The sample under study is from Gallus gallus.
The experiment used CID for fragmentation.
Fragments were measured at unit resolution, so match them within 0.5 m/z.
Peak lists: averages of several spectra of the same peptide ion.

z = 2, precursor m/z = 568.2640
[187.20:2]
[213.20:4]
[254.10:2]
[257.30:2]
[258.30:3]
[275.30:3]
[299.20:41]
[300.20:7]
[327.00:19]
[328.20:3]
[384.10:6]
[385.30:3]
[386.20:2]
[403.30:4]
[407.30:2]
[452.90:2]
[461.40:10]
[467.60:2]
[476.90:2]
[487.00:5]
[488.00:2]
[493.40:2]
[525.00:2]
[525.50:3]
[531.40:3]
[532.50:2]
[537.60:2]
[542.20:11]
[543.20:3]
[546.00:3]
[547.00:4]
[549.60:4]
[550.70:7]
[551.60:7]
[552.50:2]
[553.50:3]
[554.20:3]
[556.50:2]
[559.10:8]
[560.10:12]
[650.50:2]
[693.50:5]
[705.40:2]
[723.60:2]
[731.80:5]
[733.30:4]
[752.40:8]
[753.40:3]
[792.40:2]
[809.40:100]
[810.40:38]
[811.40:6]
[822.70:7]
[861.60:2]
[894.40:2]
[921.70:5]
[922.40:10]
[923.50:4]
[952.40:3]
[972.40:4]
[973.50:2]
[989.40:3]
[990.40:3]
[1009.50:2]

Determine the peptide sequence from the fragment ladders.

The precursor ion at m/z 568.2640 carries charge 2+, so its neutral mass is 1134.513 Da.

Series: y; read from: C-terminus; start: water plus a proton (19.018):
y2 275.30: +256.28 = a mass that would fit K/Q + K/Q
y3 403.30: +128.00 = K/Q
y5 752.40: +349.10 = a gap that fits W + Y (order open)
y6 809.40: +57.00 = G
From: last y ion; to: whole peptide (MH+); difference: 326.12 = a mass that would fit Y + Y

b ladder, read from the N-terminal end, beginning with a proton (1.007):
b2 327.00: +325.99 = a mass that would fit Y + Y
b3 384.10: +57.10 = G
b5 733.30: +349.20 = a gap that fits W + Y (order open)
b7 989.40: +256.10 = a mass that would fit K/Q + K/Q
Subtract the last b ion from the whole peptide (MH+, less water): 128.11 = K/Q

Across the two ladders, b 989.40 to the complement of y 275.30: 128.17 = K/Q

What the steps support is <325.99>G<349.20>(K/Q)(K/Q)(K/Q); they leave the rest open.

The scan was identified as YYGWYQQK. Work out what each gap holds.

325.99: YY, 326.127 by calculation
349.20: WY, 349.143 by calculation
Total: 1134.513 Da calculated, 1134.513 Da from the precursor.

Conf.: almost certain, 99%
Peaks accounted for: y2 (275.30) | y3 (403.30) | y5 (752.40) | y6 (809.40) | b2 (327.00) | b3 (384.10) | b5 (733.30) | b7 (989.40) | a2 (299.20) | a4 (542.20) | prec-H2O++ (559.10) | prec-NH3++ (560.10) | y5 isotope (753.40) | y6 isotope (810.40) | b7 isotope (990.40)